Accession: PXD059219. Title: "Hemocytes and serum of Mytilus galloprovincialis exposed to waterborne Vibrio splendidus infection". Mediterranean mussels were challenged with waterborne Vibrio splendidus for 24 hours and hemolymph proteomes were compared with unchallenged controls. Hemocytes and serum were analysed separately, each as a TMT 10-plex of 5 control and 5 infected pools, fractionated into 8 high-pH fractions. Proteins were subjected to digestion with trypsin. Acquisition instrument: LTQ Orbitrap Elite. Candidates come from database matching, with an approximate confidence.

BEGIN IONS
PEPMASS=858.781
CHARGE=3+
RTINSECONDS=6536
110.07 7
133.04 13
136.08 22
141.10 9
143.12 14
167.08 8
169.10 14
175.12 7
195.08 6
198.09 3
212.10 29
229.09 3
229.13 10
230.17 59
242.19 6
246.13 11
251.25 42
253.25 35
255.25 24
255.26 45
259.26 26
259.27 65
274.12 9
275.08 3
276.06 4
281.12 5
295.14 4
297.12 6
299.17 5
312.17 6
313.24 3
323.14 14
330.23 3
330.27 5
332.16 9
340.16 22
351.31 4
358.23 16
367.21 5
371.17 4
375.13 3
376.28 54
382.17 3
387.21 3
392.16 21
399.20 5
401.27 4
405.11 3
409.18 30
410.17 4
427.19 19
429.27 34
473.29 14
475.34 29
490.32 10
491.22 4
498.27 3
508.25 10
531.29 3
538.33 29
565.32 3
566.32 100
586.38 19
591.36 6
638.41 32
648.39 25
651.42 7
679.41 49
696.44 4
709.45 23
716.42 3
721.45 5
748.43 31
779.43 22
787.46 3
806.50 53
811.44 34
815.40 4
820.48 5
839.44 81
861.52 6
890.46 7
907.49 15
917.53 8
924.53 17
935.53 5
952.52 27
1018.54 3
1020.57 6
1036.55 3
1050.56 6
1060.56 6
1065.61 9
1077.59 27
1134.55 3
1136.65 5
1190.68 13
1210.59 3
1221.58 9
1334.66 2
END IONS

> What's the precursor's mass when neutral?
From (m/z − 1.00728) × 3 we get 2573.321 Da.

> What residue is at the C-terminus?
That is lysine (K).

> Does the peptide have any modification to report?
Yes: a TMT 6/10/11-plex tag on the N-terminus, carbamidomethylation on C5, carbamidomethylation on C11 and a TMT 6/10/11-plex tag on K18.

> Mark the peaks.
- 566.32: b3
- 839.44: b5
- 230.17: cleaved tag
- 376.28: y1
- 806.50: y5
- 679.41: b4
- 811.44: a5
- 429.27: b2
- 638.41: y3
- 538.33: a3
- 475.34: y2
- 952.52: b6
- 709.45: y4
- 136.08: imm. Y
- 924.53: a6
- 358.23: b1
- 133.04: imm. C(cam)
- 1065.61: b7
- 332.16: PAY internal
- 917.53: y6-18
- 651.42: a4
- 110.07: imm. H
- 1050.56: y7
- 1136.65: b8
- 299.17: LAN internal
- 401.27: a2
- 1210.59: y8
- 405.11: C[Carbamidomethyl]DE internal
- 330.23: a1
- 387.21: LC[Carbamidomethyl]I internal

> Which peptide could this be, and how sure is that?
#1 [TMT6plex]-QAHLC[Carbamidomethyl]ILANNC[Carbamidomethyl]DEPAYVK[TMT6plex] (prob. 99%)

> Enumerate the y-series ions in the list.
y1, y2, y3, y4, y5, y7 and y8.

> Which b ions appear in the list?
b1, b2, b3, b4, b5, b6, b7 and b8.